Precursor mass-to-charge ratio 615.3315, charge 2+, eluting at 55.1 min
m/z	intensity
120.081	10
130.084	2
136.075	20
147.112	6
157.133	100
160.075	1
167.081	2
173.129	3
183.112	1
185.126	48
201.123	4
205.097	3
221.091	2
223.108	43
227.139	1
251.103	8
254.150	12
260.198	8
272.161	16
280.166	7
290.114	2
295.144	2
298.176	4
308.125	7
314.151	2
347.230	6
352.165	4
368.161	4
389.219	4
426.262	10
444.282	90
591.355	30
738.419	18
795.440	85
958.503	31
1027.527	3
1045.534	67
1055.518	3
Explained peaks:
147.112,y1 +K
260.198,y2 +L
347.230,y3 +S
444.282,y4 +P
591.355,y5 +F
738.419,y6 +F
795.440,y7 +G
958.503,y8 +Y
1045.534,y9 +S
185.126,b2 +AL
272.161,b3 +S
130.084,y1-17
389.219,y7-18^2
1027.527,y9-18
254.150,b3-18
157.133,a2
173.129,internal LS-28
183.112,internal LS-18
201.123,internal LS
205.097,internal GF
221.091,internal YG
223.108,internal SY-28
251.103,internal SY
280.166,internal PSL-18
290.114,internal SYG-18
295.144,internal FF
298.176,internal PSL
308.125,internal SYG
352.165,internal GFF
368.161,internal YGF
120.081,immonium F
136.075,immonium Y
Candidate sequences:
* ALSYGFFPSLK [0.99]
Mass error: -0.6 ppm; Share of listed intensity explained: 97%; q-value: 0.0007; Measured neutral mass: 1228.648 Da

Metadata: Protein digestion was performed with trypsin.